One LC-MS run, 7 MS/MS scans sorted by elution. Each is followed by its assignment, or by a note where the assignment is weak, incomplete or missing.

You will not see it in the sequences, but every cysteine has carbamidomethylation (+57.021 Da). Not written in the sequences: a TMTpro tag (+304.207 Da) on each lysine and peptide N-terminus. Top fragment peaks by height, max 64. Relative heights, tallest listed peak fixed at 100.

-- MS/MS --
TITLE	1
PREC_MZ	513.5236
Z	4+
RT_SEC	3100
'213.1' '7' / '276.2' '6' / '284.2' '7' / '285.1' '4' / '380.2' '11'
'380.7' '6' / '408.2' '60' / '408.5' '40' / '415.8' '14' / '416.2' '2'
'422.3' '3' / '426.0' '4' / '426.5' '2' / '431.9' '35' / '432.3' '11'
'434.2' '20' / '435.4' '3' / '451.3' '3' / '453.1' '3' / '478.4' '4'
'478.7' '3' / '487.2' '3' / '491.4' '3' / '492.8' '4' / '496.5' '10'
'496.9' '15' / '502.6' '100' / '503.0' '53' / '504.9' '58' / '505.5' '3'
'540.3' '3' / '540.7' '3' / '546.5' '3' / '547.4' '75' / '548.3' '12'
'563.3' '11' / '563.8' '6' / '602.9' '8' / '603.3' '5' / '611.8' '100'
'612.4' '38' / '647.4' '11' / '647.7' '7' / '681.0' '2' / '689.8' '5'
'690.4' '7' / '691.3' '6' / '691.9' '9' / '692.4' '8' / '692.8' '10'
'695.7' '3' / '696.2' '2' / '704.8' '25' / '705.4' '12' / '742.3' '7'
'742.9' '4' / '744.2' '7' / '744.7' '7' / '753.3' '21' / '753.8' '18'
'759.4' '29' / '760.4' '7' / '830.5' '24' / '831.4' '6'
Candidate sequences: unidentified

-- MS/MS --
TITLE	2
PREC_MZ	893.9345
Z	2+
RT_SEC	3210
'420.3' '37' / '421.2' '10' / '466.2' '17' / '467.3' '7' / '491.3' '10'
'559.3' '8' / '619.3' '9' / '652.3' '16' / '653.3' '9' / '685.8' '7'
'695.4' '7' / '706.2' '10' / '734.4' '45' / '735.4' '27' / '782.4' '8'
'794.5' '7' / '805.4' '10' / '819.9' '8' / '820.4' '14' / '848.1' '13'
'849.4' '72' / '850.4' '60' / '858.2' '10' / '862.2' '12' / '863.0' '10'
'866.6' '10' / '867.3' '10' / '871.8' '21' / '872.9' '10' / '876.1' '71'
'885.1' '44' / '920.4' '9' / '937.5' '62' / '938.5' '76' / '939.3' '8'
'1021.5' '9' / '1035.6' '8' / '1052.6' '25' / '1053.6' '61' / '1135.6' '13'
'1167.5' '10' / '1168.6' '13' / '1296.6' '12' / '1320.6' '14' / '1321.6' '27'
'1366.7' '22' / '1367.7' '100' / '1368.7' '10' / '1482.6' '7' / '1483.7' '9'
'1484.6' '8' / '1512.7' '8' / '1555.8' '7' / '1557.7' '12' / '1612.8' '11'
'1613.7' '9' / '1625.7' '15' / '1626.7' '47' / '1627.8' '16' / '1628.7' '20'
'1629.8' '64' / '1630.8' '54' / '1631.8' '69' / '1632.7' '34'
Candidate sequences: no peptide assigned

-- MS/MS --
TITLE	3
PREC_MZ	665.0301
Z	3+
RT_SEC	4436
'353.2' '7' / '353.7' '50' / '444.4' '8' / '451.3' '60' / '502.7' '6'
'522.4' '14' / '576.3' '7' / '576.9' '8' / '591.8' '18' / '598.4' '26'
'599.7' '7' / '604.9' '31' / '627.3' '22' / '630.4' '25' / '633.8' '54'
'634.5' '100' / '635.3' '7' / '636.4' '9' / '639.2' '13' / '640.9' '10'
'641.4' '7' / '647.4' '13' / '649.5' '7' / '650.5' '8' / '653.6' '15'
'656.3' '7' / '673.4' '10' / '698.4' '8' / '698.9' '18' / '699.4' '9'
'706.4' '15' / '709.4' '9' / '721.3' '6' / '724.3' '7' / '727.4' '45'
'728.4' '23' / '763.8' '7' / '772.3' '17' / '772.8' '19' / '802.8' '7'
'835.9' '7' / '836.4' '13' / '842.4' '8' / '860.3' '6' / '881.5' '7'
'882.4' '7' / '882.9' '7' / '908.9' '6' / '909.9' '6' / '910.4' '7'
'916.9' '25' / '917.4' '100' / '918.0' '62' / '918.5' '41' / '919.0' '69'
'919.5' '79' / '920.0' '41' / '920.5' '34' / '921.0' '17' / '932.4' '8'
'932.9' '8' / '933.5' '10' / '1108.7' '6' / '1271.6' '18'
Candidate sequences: none found

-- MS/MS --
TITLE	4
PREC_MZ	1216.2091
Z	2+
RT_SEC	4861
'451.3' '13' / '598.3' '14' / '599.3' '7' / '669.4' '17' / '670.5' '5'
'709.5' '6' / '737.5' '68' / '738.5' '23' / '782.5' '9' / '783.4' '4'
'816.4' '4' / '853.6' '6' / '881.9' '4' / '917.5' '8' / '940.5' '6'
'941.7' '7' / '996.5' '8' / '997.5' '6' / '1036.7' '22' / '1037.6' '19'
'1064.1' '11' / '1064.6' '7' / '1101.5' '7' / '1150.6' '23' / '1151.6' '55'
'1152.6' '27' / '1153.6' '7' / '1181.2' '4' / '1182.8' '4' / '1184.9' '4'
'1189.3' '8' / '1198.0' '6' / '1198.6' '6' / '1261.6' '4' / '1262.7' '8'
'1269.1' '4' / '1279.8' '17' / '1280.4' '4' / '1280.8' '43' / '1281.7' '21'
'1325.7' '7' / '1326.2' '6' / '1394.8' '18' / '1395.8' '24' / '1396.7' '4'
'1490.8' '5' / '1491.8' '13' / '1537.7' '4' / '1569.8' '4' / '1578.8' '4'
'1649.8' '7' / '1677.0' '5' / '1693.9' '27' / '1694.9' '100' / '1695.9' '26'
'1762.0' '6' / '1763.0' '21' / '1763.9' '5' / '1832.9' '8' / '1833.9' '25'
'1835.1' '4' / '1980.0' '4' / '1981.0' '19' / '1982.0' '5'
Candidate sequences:
#1 KPSDDEPLSALAFK via the M+1 peak (90%)
What each peak is:
- y1, 451.3
- y2, 598.3
- y3, 669.4
- y4, 782.5
- y5, 853.6
- y6, 940.5
- y8, 1150.6
- y9, 1279.8
- y10, 1394.8
- y13, 1693.9
- b1, 737.5
- b4, 1036.7
- b5, 1151.6
- b6, 1280.8
- b8, 1490.8
- b11, 1762.0
- b12, 1832.9
- b13, 1980.0
- y11-H2O, 1491.8
- y12-H2O, 1578.8
- a1, 709.5
- b6-H2O or y9-NH3, 1262.7
- y2 isotope, 599.3
- y3 isotope, 670.5
- b1 isotope, 738.5
- y4 isotope, 783.4
- b5 isotope, 1152.6
- b6 isotope, 1281.7

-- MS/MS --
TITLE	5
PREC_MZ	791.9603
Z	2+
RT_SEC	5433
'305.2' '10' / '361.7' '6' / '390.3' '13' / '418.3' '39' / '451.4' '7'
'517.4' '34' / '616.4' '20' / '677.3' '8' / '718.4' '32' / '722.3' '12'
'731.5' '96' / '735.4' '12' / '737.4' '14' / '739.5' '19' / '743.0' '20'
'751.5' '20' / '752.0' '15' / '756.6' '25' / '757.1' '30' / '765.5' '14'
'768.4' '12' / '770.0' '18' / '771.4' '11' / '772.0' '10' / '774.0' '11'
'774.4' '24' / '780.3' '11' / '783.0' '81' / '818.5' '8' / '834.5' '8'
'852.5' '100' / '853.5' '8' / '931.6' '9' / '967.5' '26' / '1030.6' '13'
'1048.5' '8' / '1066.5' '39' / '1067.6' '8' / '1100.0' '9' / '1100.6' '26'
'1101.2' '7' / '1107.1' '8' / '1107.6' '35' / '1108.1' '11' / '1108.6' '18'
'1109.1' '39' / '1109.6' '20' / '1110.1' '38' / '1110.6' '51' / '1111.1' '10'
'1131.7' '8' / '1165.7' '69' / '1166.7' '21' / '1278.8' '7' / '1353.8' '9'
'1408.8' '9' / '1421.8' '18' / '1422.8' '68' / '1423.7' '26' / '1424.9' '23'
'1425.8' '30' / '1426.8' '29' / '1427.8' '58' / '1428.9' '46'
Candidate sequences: unidentified

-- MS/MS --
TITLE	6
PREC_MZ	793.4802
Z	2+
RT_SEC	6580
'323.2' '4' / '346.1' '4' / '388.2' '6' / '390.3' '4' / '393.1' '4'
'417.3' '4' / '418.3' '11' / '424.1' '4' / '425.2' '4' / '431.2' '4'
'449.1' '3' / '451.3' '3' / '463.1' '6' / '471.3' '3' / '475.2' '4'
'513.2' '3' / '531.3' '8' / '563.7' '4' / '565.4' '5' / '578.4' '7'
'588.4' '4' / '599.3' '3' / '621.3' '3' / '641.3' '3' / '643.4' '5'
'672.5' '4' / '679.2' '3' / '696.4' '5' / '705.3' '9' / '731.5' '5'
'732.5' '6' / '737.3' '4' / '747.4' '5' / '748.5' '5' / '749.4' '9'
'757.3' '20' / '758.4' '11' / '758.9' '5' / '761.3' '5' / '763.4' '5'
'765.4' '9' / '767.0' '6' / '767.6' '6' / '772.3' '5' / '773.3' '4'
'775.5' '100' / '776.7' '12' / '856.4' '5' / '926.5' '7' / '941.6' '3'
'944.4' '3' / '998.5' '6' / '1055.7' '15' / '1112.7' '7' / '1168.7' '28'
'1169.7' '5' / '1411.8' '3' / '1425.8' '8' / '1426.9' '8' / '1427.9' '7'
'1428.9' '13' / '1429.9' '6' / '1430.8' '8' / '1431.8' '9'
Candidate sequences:
#1 ILGPLGAWWLR (98%)
What each peak is:
- y5, 731.5
- y7^2+, 451.3
- y8, 998.5
- y9, 1055.7
- y10, 1168.7
- b1, 418.3
- b2, 531.3
- b3, 588.4
- b7, 926.5
- b8, 1112.7
- b10, 1411.8
- y4-NH3, 643.4
- a1, 390.3
- y10 isotope, 1169.7

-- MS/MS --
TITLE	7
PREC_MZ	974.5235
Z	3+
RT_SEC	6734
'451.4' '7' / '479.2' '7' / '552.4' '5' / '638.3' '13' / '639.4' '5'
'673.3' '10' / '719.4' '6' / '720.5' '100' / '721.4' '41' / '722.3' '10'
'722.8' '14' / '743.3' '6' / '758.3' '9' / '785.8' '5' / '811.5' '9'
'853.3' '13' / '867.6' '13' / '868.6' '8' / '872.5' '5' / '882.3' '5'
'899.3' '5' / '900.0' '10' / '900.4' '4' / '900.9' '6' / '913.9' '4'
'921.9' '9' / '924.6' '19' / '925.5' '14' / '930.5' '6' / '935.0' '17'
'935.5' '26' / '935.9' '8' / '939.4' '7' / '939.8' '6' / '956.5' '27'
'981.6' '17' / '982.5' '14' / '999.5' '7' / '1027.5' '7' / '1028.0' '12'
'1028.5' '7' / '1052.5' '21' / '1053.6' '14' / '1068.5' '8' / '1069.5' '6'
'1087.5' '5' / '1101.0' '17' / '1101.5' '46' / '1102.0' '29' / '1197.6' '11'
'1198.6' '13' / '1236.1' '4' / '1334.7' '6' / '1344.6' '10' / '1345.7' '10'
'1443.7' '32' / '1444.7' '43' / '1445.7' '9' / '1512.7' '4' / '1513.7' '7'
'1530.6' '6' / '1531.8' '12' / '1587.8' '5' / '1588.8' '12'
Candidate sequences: no peptide assigned

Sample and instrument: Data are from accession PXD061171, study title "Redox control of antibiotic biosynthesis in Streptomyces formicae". Sample species: Streptomyces formicae. The proteins were cleaved with trypsin. The mass spectrometer used was Orbitrap Eclipse, with CID as the fragmentation method. Fragment m/z values are accurate only to about 0.5.